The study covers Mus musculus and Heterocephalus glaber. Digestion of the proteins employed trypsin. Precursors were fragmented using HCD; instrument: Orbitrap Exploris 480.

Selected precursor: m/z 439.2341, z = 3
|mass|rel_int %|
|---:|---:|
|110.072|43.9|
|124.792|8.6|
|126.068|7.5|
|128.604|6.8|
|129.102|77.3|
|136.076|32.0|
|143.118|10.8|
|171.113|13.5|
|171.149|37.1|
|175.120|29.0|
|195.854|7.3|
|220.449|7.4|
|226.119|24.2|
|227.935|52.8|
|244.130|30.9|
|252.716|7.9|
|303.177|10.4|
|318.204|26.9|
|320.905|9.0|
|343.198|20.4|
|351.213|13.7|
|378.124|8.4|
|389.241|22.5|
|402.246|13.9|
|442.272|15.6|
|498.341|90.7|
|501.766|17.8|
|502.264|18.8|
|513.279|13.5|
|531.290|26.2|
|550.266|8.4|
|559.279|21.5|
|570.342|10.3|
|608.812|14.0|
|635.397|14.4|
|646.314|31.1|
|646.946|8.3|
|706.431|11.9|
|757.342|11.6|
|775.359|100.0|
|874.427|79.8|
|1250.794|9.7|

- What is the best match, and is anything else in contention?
  VVDKVEDEVQR, 99%

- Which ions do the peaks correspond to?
  y6 at 775.359; y7 at 874.427; a2 at 171.149; y5 at 646.314; DK internal at 244.130; y1 at 175.120; y4 at 531.290; y9++ at 559.279; VDK internal at 343.198; y8++ isotope at 502.264; y8++ at 501.766; b4 at 442.272; y10++ at 608.812; y3 at 402.246; y4-H2O at 513.279; y6-H2O at 757.342; y2 at 303.177; y9-H2O++ at 550.266

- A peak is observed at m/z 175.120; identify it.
  m/z 175.120 = y1; the last residue (R), charge 1+.

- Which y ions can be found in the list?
  y1, y2, y3, y4, y5, y6, y7, y8, y9 and y10.

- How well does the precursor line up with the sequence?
  Calculated m/z 439.2333 implies an error of +1.9 ppm.